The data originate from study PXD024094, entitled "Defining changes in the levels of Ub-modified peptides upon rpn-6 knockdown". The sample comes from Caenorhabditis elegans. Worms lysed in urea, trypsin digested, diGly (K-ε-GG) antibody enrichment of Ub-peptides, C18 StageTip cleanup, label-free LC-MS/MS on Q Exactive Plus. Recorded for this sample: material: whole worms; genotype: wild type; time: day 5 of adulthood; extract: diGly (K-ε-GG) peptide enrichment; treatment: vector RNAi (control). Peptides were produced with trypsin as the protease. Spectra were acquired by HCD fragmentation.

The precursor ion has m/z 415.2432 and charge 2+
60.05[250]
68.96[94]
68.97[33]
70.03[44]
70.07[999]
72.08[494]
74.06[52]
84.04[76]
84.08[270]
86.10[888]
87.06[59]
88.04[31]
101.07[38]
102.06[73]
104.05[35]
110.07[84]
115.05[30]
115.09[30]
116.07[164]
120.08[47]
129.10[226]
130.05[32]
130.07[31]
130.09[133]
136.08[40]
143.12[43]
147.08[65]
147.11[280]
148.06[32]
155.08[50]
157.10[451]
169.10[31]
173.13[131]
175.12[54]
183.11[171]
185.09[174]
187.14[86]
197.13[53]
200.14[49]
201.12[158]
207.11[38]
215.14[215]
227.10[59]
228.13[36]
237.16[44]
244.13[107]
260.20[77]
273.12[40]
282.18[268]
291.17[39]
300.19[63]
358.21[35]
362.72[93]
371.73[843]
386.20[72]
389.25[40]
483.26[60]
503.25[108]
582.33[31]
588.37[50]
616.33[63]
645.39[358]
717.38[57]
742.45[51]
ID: SPGTNLLK (98%)
Mods: none; Formula: C36H64N10O12; Bonds covered: 5 of 7; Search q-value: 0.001; Protein's organism: Caenorhabditis elegans; Neutral mass: 828.472 Da; Stretches of unproven order: T4-L6
Assignments:
- 60.05: a_1+
- 70.07: immonium P
- 74.06: immonium T
- 84.08: immonium K-NH3
- 86.10: immonium L/I
- 87.06: immonium N
- 129.10: y_1-H2O+
- 130.09: y_1-NH3+
- 147.11: y_1+
- 155.08: PG internal
- 157.10: a_2+
- 185.09: b_2+
- 200.14: NL-CO internal
- 228.13: NL internal
- 260.20: y_2+
- 273.12: GTN internal
- 362.72: y_7-H2O++
- 371.73: y_7++
- 386.20: GTNL internal
- 483.26: PGTNL internal
- 588.37: y_5+
- 645.39: y_6+
- 742.45: y_7+